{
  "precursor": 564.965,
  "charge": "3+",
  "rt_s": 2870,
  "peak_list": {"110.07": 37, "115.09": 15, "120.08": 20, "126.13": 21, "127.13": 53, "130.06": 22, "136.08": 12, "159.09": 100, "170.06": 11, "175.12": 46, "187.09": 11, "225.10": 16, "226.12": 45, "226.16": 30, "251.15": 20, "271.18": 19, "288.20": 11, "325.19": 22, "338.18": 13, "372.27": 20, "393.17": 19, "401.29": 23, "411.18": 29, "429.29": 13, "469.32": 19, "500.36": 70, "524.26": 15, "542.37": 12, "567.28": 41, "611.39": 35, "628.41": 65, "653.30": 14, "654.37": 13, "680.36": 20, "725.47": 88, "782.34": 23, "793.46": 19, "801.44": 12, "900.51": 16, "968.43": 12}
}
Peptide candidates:
1. WSHLEEWPQVLLR (99%)
Mods: none | Elemental formula: C80H117N21O20 | Monoisotopic mass: 1691.8784 Da | Matched intensity: 66% | Backbone bonds with an ion: 10 of 12 | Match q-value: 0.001 | Protein match: TIGR02569 family protein (KCV87_16420, A0AA45LCD9) | Position in protein: 219-231 | Order taken from the database: W1-H3
Assigned peaks: y1+ = 175.12; y2+ = 288.20; y3+ = 401.29; y4+ = 500.36; y5+ = 628.41; y6+ = 725.47; b3+ = 411.18; b4+ = 524.26; b5+ = 653.30; b6+ = 782.34; b7+ = 968.43; y2-NH3+ = 271.18; y5-NH3+ = 611.39; b3-H2O+ = 393.17; int SH = 225.10; int PQ = 226.12; int HL = 251.15; int PQV = 325.19; int SHL = 338.18; imm. H = 110.07; imm. W = 159.09

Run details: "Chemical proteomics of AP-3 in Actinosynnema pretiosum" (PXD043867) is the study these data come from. Taxonomy: Actinosynnema pretiosum. Digestion enzyme: trypsin. The measurements used Orbitrap Fusion Lumos as the mass spectrometer and HCD for fragmentation.